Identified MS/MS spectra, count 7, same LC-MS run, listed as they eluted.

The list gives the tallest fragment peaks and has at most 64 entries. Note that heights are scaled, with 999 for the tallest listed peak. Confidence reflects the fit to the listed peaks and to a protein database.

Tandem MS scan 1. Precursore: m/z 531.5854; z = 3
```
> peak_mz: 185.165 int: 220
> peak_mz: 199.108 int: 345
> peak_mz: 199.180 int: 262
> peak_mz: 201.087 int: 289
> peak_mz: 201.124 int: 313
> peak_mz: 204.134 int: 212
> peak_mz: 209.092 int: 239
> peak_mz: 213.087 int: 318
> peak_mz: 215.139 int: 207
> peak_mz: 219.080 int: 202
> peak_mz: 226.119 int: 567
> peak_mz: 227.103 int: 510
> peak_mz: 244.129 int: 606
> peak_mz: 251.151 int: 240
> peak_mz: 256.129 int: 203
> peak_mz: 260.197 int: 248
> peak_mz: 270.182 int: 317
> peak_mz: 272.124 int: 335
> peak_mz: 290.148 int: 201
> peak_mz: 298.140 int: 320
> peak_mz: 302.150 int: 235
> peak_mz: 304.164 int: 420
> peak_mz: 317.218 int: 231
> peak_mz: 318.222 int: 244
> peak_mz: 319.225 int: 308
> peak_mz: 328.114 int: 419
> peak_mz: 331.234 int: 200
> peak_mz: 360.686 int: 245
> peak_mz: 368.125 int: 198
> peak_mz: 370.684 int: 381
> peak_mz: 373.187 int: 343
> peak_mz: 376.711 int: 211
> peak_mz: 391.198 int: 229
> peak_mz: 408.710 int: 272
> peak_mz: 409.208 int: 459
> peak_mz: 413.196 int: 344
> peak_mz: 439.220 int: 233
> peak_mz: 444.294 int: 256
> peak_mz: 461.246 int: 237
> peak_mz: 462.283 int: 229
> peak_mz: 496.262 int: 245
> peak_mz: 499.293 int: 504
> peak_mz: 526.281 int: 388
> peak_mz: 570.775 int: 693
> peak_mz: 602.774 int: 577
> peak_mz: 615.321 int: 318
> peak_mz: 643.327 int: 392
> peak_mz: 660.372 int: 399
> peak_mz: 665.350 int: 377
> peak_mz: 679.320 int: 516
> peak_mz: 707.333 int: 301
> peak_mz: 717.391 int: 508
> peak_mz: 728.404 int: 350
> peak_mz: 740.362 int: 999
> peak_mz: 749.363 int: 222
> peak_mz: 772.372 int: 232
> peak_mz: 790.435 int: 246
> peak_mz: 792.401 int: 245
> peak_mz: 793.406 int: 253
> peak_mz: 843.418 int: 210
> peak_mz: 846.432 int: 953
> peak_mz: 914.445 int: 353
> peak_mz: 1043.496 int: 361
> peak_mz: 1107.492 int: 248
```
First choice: KM[+15.9949]HIPDDPGFYEK
Confidence: probable
Chemical formula: C72H105N17O22S
Bonds covered: 4 of 12
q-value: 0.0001
Protein match: Carbon-nitrogen hydrolase family protein (CT1510, Q8KCB4)
Order not shown by the fragments: K1-H3, P5-D7, P8-F10, Y11-K13
Matched peaks: 439.220 [y3], 740.362 [y6], 370.684 [y6(2+)], 413.196 [b3], 526.281 [b4], 462.283 [b4-CH4SO]

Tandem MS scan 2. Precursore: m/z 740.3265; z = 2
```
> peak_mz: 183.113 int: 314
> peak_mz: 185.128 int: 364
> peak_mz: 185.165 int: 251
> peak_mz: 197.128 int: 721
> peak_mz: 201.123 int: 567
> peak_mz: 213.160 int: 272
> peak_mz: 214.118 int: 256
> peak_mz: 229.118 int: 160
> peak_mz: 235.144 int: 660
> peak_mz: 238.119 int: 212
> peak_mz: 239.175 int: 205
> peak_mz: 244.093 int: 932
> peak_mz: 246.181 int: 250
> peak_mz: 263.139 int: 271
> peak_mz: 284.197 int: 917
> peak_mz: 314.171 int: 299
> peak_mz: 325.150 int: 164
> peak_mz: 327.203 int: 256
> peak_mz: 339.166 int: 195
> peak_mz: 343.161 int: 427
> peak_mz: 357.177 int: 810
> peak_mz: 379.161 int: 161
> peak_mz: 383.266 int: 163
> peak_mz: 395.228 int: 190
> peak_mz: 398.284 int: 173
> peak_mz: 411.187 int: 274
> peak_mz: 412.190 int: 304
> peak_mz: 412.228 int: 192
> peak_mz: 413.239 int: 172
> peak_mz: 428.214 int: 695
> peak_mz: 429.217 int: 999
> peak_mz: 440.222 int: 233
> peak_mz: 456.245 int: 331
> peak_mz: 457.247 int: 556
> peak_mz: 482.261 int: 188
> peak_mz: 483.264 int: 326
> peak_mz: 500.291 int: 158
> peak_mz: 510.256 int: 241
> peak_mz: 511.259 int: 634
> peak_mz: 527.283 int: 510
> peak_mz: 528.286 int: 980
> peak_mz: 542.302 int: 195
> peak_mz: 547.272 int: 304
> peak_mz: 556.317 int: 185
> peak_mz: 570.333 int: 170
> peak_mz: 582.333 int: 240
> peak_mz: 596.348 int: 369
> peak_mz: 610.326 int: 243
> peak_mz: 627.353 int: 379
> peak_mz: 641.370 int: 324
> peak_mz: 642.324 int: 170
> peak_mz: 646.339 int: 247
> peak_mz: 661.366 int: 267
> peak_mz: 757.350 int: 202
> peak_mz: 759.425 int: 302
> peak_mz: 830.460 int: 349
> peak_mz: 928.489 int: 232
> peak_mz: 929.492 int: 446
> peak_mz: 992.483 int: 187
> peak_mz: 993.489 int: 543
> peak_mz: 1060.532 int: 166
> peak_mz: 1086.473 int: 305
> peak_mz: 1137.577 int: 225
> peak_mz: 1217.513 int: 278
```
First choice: VYMDDVDGQYFK
Confidence: probable
Chemical formula: C67H94N14O22S
Bonds covered: 5 of 11
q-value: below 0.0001
Protein match: arsenite-transporting ATPase (CT0116, Q8KG52)
Order not shown by the fragments: V1-Y2, D4-V6, G8-Q9, Y10-K12
Matched peaks: 457.247 [y3], 642.324 [y5], 757.350 [y6], 1086.473 [y9], 1217.513 [y10], 263.139 [b2], 440.222 [y3-NH3], 235.144 [a2]

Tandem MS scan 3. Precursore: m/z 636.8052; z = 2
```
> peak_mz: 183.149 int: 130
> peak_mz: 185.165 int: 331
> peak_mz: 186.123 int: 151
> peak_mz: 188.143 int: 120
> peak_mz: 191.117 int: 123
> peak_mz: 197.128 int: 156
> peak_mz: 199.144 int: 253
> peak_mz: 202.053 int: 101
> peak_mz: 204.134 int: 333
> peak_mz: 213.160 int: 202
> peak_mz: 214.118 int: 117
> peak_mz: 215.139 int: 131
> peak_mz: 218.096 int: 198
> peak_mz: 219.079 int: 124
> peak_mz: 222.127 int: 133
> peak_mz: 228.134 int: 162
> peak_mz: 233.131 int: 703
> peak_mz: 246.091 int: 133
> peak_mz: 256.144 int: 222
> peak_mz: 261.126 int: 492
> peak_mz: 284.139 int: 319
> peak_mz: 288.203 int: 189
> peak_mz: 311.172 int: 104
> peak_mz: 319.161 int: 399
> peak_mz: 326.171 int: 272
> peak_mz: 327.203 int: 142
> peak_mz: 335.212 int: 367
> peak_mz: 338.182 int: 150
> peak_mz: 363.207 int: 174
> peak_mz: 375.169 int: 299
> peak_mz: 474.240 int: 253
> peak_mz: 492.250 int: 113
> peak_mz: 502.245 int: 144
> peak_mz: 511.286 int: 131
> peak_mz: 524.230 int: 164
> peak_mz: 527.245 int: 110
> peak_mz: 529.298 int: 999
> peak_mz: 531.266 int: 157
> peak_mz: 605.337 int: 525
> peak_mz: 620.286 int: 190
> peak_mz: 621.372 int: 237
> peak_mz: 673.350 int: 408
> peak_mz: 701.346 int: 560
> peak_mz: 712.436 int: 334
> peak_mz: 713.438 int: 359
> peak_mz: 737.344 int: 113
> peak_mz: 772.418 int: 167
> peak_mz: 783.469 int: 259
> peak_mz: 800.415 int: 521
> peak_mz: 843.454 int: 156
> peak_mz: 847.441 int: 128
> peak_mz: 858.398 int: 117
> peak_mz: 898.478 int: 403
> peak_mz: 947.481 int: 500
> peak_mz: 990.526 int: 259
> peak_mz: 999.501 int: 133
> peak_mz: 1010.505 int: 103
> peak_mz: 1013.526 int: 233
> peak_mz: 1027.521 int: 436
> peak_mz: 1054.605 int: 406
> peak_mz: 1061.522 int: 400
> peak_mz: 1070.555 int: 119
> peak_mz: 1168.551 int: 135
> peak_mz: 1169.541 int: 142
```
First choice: NMENYGYLIR
Confidence: probable
Chemical formula: C56H85N15O17S
Bonds covered: 4 of 9
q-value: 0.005
Protein match: CBS domain-containing protein (CT1051, Q8KDJ9)
Order not shown by the fragments: N1-M2, N4-Y5, G6-L8, I9-R10
Matched peaks: 288.203 [y2], 621.372 [y5], 898.478 [y7], 1027.521 [y8], 246.091 [b2], 218.096 [a2]
Another precursor seems to contribute: M[+15.9949]LNVVGDPIDGK (2+, m/z 637.33): 204.134 [y2], 261.126 [b2], 319.161 [y3], 375.169 [b3], 474.240 [b4], 529.298 [y5], 701.346 [y7], 800.415 [y8], 1013.526 [y10]

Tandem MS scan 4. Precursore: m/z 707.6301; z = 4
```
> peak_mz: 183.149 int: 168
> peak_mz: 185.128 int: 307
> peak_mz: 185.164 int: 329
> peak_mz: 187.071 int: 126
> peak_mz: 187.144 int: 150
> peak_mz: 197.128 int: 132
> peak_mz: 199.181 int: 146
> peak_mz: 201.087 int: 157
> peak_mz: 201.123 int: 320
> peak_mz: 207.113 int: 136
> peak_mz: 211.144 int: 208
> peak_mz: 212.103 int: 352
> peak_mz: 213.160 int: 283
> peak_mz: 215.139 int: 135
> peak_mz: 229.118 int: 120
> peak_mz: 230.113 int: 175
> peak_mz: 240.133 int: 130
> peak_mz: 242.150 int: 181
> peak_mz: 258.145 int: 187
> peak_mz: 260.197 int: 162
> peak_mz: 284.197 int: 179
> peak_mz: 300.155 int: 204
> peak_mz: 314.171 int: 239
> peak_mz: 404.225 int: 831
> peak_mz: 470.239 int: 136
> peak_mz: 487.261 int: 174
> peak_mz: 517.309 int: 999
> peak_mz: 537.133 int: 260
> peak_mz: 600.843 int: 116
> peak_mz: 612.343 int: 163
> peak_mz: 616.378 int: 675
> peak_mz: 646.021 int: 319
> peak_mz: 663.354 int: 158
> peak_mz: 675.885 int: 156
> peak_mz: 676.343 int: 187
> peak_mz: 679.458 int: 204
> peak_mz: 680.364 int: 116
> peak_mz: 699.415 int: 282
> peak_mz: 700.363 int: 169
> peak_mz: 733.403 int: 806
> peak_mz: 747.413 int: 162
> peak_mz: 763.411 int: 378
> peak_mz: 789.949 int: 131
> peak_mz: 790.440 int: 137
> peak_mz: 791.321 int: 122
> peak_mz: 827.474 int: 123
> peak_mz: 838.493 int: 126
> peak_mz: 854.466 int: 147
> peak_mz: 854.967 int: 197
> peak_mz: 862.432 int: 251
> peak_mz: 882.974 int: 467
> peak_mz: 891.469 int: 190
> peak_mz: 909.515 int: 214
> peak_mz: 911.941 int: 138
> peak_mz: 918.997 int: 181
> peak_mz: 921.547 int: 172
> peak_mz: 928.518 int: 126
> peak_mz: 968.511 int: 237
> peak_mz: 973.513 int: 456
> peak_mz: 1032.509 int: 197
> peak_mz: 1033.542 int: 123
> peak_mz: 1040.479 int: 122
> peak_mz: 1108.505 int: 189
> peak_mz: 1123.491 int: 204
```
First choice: IAELKRPDLNSIDLEGATQM[+15.9949]VIGTAR
Confidence: probable
Chemical formula: C120H207N35O41S
Bonds covered: 12 of 25
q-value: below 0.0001
Protein match: Large ribosomal subunit protein uL11 (rplK, Q8KG19)
Order not shown by the fragments: I1-A2, L4-I12, A17-T18, G23-R26
Matched peaks: 404.225 [y4], 517.309 [y5], 616.378 [y6], 763.411 [y7], 891.469 [y8], 185.128 [b2], 314.171 [b3], 675.885 [b12(2+)], 733.403 [b13(2+)], 789.949 [b14(2+)], 854.466 [b15(2+)], 882.974 [b16(2+)], 699.415 [y7-CH4SO], 827.474 [y8-CH4SO], 928.518 [y9-CH4SO], 212.103 [int(GAT-H2O)], 230.113 [int(GAT)], 300.155 [int(LEG)], 854.967 [b15(2+) M+1]

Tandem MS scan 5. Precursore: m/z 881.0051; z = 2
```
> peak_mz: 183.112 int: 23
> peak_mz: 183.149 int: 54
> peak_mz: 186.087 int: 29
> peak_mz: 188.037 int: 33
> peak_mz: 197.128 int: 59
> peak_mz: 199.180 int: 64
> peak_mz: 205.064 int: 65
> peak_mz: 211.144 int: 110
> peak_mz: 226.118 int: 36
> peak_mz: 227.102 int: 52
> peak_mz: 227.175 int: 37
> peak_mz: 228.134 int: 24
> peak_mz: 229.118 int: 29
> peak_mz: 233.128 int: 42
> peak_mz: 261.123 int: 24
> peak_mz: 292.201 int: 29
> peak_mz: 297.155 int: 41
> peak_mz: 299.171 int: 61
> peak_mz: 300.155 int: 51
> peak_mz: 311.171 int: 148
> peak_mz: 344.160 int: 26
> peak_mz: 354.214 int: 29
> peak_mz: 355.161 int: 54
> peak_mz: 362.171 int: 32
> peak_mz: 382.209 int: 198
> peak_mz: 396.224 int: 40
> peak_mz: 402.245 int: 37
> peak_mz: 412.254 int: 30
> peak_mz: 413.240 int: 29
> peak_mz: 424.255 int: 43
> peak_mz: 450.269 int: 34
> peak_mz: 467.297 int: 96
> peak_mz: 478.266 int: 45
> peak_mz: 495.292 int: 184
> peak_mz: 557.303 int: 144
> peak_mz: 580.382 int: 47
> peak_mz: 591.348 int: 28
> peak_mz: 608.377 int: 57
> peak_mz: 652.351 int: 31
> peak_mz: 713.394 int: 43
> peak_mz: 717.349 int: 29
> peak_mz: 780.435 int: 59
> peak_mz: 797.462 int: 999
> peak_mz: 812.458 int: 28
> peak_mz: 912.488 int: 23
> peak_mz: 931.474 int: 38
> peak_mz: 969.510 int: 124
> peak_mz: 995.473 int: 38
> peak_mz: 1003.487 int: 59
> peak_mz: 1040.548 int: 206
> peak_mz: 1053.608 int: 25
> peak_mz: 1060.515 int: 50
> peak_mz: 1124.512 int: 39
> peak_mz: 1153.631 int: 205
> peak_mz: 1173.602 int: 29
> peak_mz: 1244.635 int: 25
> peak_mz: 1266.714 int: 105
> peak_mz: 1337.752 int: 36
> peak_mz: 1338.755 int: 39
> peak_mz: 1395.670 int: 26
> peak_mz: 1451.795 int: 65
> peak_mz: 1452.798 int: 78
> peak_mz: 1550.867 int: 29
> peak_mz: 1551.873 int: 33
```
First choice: IPVNALLAGDPQAVLNR
Confidence: confident
Chemical formula: C78H133N23O23
Bonds covered: 10 of 16
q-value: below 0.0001
Protein match: o-succinylbenzoate synthase (menC, Q8KBE1)
Order not shown by the fragments: I1-P2, P11-V14, L15-R17
Matched peaks: 402.245 [y3], 797.462 [y7], 912.488 [y8], 969.510 [y9], 1040.548 [y10], 1153.631 [y11], 1266.714 [y12], 1337.752 [y13], 1451.795 [y14], 1550.867 [y15], 211.144 [b2], 424.255 [b4], 495.292 [b5], 608.377 [b6], 780.435 [y7-NH3], 292.201 [b3-H2O], 478.266 [b5-NH3], 591.348 [b6-NH3], 183.149 [a2], 467.297 [a5], 580.382 [a6], 186.087 [int(NA)], 197.128 [int(PV)], 199.180 [int(LL-CO)], 226.118 [int(PQ)], 227.175 [int(LL)], 228.134 [int(LN)], 297.155 [int(PQA)], 299.171 [int(NAL)], 311.171 [int(PVN)], 382.209 [int(PVNA)], 396.224 [int(PQAV)], 412.254 [int(NALL)], 1338.755 [y13 M+1], 1452.798 [y14 M+1], 1551.873 [y15 M+1]
Another precursor seems to contribute: VTPYTFGALVGVPAGNAK (2+, m/z 881.48): 557.303 [y6], 713.394 [y8], 812.458 [y9], 1053.608 [y12]

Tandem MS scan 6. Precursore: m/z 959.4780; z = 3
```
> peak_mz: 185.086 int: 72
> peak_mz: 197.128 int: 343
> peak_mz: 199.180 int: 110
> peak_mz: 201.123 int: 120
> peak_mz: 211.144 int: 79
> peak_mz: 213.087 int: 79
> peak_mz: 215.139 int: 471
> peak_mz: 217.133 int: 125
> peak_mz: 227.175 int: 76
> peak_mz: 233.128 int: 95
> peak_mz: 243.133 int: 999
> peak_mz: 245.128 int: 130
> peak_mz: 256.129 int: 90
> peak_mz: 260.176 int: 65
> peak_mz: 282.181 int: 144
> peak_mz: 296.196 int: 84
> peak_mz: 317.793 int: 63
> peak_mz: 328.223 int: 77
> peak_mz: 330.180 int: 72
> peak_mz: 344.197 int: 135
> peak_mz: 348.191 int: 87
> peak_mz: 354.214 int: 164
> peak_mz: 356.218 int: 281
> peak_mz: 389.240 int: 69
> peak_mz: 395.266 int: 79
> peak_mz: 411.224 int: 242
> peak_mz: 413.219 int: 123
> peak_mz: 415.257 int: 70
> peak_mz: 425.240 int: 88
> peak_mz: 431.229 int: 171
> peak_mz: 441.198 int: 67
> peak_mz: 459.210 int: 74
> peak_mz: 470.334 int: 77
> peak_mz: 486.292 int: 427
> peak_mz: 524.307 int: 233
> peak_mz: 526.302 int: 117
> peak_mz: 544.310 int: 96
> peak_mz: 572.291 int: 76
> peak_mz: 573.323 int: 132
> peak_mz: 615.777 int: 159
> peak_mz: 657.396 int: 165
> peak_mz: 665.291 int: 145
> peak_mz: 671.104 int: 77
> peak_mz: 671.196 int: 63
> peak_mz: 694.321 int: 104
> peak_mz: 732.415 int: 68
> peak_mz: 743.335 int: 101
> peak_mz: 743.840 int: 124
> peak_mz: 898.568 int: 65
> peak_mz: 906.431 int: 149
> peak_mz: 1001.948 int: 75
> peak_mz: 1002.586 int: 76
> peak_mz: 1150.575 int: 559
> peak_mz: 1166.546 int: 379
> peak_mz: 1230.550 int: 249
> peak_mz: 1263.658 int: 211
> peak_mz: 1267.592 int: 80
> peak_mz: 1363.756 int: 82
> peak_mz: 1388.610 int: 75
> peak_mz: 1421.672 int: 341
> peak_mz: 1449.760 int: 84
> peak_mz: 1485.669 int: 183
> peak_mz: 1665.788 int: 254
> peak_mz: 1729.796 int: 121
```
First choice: IEFPVFSLLTPFPGTPYFEEM[+15.9949]KDR
Confidence: probable
Chemical formula: C137H198N28O38S
Bonds covered: 6 of 23
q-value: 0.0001
Protein match: Bacteriochlorophyllide d C-12(1)-methyltransferase (bchR, Q8KCU0)
Order not shown by the fragments: I1-E2, F3-T10, P11-F12, G14-T15, P16-E19, E20-R24
Matched peaks: 694.321 [y5], 1230.550 [y9], 615.777 [y9(2+)], 1388.610 [y11], 1485.669 [y12], 743.335 [y12(2+)], 1729.796 [y14], 243.133 [b2], 906.431 [y7-CH4SO], 1166.546 [y9-CH4SO], 1267.592 [y10-CH4SO], 1421.672 [y12-CH4SO], 1665.788 [y14-CH4SO], 215.139 [a2], 256.129 [int(PGT)], 328.223 [int(LLT)], 330.180 [int(FSL-H2O)], 344.197 [int(FPV)], 348.191 [int(FSL)], 415.257 [int(SLLT)], 431.229 [int(PVFS)], 544.310 [int(PVFSL)], 657.396 [int(PVFSLL)], 743.840 [y12(2+) M+1]
Another precursor seems to contribute: IEIISVIPDFFASPLEK (2+, m/z 959.53): 356.218 [b3], 389.240 [y3], 486.292 [y4], 573.323 [y5], 1150.575 [y10], 1263.658 [y11], 1449.760 [y13]

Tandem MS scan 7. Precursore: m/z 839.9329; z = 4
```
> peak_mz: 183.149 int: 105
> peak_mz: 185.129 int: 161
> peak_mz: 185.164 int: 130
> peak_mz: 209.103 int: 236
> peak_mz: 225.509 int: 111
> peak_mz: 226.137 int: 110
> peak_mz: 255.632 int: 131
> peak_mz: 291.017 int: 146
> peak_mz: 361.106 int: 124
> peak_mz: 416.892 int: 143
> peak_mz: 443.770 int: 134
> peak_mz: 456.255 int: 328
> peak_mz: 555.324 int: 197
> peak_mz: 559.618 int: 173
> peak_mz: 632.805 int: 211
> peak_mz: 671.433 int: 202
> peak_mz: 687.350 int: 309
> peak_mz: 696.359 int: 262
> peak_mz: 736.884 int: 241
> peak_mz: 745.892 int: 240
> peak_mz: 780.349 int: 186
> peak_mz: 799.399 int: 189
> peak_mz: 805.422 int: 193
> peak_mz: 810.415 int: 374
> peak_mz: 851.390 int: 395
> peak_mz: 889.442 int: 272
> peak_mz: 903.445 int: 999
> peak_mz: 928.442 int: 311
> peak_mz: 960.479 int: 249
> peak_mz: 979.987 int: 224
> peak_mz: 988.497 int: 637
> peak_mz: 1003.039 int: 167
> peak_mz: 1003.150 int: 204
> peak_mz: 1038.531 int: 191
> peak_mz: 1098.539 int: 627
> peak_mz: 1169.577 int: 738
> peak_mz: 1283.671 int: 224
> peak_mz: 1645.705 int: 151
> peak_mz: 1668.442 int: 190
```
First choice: KVVEFAHQHDVTVEGELGVLAGIEDEVHATK
Confidence: probable
Chemical formula: C148H234N40O49
Bonds covered: 12 of 30
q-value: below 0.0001
Protein match: fructose-bisphosphate aldolase (fbaA, Q8KDJ7)
Order not shown by the fragments: K1-T12, L17-G18, V19-L20, G22-I23, D25-E26, H28-K31
Matched peaks: 456.255 [y4], 555.324 [y5], 799.399 [y7], 928.442 [y8], 1098.539 [y10], 1169.577 [y11], 696.359 [b12(2+)], 745.892 [b13(2+)], 810.415 [b14(2+)], 559.618 [b15(3+)], 903.445 [b16(2+)], 988.497 [b18(2+)], 687.350 [b12-H2O(2+)], 736.884 [b13-H2O(2+)], 979.987 [b18-NH3(2+)], 185.129 [int(LA)], 209.103 [int(AH)]

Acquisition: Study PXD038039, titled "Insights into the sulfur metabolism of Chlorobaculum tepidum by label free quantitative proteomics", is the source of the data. The analysed material came from Chlorobaculum tepidum TLS. Sample conditions: material: whole cell lysate; time: 20 hours post incubation. Proteolysis was carried out with trypsin. Fragmented using HCD.